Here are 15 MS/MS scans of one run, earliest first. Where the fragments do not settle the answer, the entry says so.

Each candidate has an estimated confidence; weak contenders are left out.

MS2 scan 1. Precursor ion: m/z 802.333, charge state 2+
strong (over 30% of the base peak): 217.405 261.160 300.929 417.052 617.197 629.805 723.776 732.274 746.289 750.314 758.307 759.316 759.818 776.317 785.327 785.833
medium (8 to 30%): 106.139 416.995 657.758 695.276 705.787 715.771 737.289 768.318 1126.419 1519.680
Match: no peptide assigned

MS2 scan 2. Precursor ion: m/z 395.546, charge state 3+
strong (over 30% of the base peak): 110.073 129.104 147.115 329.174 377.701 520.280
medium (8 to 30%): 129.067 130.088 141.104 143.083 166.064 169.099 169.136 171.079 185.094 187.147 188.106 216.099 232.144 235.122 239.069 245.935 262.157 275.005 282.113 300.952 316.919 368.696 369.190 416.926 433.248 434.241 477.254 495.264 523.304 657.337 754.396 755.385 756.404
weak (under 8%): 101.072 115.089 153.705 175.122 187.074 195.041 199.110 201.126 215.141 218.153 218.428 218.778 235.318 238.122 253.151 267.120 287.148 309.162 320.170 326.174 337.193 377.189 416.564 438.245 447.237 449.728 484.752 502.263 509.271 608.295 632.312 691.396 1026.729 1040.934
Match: unknown

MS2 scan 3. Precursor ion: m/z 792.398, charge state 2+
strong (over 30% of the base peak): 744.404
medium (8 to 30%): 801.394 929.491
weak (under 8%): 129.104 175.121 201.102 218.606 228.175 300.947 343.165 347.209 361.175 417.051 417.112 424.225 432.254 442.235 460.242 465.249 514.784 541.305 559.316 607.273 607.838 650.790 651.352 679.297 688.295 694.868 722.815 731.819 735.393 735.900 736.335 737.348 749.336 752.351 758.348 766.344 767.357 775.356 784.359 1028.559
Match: unassigned

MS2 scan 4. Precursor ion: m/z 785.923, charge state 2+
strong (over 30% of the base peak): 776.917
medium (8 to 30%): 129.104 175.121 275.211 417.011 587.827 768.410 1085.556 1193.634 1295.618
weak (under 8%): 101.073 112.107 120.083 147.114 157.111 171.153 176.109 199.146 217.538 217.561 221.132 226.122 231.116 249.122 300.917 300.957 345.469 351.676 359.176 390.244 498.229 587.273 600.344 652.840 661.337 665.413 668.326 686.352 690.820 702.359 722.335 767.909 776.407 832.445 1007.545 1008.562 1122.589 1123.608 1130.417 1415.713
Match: unknown

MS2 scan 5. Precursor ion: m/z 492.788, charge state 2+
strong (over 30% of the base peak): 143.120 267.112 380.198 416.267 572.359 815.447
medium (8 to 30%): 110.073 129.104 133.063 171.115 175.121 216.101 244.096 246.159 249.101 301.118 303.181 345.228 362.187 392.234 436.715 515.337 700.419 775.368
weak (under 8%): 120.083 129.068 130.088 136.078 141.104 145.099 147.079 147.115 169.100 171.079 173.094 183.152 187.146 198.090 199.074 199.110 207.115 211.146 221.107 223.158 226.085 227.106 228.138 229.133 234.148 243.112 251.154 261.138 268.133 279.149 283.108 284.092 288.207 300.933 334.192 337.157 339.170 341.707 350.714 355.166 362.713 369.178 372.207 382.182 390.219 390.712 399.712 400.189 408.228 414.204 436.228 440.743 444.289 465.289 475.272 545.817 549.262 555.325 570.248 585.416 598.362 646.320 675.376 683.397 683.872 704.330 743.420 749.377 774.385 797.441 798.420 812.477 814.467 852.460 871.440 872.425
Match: no confident match

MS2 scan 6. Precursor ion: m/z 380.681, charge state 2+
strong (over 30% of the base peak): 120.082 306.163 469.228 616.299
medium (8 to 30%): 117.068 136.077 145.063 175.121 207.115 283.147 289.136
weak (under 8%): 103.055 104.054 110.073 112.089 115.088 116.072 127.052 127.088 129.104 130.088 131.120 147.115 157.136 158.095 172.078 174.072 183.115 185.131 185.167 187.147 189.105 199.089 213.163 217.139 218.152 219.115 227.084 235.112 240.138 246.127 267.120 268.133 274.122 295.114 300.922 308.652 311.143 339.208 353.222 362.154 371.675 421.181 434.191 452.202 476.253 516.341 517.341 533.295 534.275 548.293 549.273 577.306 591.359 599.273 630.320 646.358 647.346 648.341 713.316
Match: no peptide assigned

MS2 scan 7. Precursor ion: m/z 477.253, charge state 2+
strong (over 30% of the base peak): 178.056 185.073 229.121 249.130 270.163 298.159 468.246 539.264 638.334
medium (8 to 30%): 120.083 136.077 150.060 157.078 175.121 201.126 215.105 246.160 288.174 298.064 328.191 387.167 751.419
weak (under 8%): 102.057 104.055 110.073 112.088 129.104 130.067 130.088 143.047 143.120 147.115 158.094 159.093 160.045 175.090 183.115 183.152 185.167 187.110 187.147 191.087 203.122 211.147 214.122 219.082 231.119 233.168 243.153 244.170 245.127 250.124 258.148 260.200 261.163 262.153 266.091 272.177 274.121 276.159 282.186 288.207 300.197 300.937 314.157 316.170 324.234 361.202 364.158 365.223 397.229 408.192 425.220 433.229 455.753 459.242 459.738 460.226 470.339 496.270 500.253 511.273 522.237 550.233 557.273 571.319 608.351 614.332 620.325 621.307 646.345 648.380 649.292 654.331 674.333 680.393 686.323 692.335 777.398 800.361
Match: none found

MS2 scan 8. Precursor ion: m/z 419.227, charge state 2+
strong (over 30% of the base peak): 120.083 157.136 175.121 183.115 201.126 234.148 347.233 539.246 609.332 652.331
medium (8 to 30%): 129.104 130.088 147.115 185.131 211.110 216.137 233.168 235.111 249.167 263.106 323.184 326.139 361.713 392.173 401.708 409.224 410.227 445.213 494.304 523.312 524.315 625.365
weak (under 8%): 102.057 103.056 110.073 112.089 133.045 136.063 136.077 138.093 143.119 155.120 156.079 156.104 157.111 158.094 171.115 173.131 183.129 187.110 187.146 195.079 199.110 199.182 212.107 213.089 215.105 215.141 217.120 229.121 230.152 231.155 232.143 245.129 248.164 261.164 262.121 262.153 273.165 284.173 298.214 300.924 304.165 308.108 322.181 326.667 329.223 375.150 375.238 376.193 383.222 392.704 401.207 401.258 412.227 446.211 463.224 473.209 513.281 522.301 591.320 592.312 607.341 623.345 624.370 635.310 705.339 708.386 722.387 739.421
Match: EVDFLSK - confident
Share of listed intensity explained: 40% | Cleavages seen: 5 of 6 | Protein's organism: Leuconostoc gasicomitatum
Fragment annotation: a1 at 102.057, imm(F) at 120.083, y1-H2O at 129.104, y1-NH3 at 130.088, y1 at 147.115, a2 at 201.126, b2-H2O at 211.110, y2-H2O at 216.137, y2-NH3 at 217.120, b2 at 229.121, y2 at 234.148, b3-H2O at 326.139, y3-H2O at 329.223, y3 at 347.233, int. DFL at 376.193, int. DFLS at 463.224, b4-H2O at 473.209, y4 at 494.304, y5-H2O at 591.320, y5 at 609.332

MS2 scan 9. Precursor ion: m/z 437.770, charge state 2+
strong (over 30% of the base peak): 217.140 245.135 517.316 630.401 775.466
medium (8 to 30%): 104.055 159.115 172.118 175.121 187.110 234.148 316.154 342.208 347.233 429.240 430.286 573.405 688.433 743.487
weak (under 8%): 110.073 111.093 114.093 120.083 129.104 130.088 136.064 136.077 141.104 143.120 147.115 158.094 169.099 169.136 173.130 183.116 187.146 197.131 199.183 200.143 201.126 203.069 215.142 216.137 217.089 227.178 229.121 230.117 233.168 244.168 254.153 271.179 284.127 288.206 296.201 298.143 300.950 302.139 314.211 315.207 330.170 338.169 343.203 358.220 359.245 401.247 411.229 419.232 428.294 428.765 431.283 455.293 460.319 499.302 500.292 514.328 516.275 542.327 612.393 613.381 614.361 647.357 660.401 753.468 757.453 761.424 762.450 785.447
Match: MLLSAAIR - probable
Share of listed intensity explained: 56% | Cleavages seen: 7 of 7
Fragment annotation: imm(M) at 104.055, y1-NH3 at 158.094, int. LS-CO at 173.130, y1 at 175.121, int. LS-H2O at 183.116, int. LL-CO at 199.183, int. LS at 201.126, a2 at 217.140, int. LL at 227.178, int. SAA at 230.117, b2 at 245.135, y2-NH3 at 271.179, y2 at 288.206, int. LLS-H2O at 296.201, int. LLS at 314.211, int. LSAA at 343.203, b3 at 358.220, y3 at 359.245, p-H2O(2+) at 428.765, y4 at 430.286, y5-H2O at 499.302, y5-NH3 at 500.292, y5 at 517.316, y6-H2O at 612.393, y6 at 630.401, y7 at 743.487

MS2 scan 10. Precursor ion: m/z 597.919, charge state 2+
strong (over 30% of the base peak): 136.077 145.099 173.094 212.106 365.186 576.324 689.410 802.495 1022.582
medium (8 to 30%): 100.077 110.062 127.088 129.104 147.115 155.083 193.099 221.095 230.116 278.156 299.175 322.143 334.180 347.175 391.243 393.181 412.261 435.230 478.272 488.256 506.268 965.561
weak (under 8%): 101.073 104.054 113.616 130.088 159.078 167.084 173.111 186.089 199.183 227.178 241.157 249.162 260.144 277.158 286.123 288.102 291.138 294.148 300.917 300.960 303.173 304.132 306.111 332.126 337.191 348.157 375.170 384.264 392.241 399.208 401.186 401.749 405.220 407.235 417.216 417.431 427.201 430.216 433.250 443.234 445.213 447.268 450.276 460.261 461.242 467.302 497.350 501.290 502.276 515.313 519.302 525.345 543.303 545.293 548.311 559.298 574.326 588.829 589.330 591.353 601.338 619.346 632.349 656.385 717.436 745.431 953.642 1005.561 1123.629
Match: no reliable match

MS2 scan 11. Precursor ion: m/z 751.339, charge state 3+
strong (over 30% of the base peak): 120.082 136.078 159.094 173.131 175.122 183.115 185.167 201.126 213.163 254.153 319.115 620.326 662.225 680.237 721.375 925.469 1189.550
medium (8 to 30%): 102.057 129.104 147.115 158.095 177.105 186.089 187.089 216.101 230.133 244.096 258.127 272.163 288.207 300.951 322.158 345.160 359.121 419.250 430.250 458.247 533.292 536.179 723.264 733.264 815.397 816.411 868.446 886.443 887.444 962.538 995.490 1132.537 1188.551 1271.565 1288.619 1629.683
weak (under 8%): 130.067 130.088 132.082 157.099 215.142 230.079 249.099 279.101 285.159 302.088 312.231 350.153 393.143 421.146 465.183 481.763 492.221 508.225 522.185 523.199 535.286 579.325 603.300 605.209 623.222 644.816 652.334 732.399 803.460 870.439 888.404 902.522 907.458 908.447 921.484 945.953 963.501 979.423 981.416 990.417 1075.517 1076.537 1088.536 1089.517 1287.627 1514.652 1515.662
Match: not identified

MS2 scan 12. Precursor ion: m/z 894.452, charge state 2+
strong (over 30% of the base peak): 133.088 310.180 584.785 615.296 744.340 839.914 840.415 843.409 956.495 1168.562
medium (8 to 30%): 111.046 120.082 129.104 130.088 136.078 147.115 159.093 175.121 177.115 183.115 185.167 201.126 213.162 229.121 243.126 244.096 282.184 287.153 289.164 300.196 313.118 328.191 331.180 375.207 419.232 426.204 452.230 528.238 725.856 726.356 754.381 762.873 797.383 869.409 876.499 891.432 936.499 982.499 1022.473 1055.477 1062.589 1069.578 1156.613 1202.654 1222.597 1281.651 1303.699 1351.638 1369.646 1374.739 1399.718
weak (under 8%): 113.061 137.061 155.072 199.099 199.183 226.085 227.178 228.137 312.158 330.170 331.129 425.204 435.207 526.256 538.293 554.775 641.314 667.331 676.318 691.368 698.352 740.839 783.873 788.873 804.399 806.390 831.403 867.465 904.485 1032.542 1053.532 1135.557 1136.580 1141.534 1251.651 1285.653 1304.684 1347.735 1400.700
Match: none found

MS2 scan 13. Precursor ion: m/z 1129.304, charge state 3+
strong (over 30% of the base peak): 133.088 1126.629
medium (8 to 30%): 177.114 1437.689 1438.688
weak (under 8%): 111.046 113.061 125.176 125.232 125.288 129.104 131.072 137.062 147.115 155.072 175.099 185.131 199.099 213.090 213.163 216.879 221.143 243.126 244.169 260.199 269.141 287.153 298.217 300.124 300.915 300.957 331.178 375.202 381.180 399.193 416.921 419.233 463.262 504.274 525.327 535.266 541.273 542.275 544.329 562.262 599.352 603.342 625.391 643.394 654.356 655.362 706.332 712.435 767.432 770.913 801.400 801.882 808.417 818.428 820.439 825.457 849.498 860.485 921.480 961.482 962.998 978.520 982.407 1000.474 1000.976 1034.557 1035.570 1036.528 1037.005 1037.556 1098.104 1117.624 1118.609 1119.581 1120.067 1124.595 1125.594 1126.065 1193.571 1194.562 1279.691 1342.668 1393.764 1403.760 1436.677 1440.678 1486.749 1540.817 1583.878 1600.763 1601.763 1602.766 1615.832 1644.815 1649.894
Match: not identified

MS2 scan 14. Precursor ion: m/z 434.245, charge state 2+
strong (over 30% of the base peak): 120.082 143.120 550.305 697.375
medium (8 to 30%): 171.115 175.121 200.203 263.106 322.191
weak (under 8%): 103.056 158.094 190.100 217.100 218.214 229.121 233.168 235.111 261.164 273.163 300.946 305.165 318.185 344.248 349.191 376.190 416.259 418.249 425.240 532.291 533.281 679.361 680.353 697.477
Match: GLFDIFR - likely
Fragment annotation: imm(F) at 120.082, a2 at 143.120, y1-NH3 at 158.094, b2 at 171.115, y1 at 175.121, int. DI at 229.121, int. LF-CO at 233.168, int. FD-CO at 235.111, int. LF at 261.164, int. FD at 263.106, y2-NH3 at 305.165, b3 at 318.185, y2 at 322.191, y5(2+) at 349.191, int. LFD at 376.190, y3-NH3 at 418.249, p-H2O(2+) at 425.240, y4-H2O at 532.291, y4-NH3 at 533.281, y4 at 550.305, y5-H2O at 679.361, y5-NH3 at 680.353, y5 at 697.375

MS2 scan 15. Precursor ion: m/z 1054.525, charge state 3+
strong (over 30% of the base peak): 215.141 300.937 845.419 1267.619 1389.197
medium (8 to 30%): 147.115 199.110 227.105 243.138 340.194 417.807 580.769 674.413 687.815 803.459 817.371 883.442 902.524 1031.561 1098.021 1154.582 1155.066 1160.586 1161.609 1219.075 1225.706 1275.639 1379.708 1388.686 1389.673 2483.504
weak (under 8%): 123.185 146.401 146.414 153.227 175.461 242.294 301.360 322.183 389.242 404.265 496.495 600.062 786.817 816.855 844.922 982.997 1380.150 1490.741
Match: none found

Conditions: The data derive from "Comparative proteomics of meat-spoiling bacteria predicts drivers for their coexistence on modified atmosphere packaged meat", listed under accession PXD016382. The sample: material: bacterial cells; medium: meat simulation medium; time: exponential growth phase. The sample was digested using trypsin. The instrument was Q Exactive HF-X, and the fragmentation method was HCD.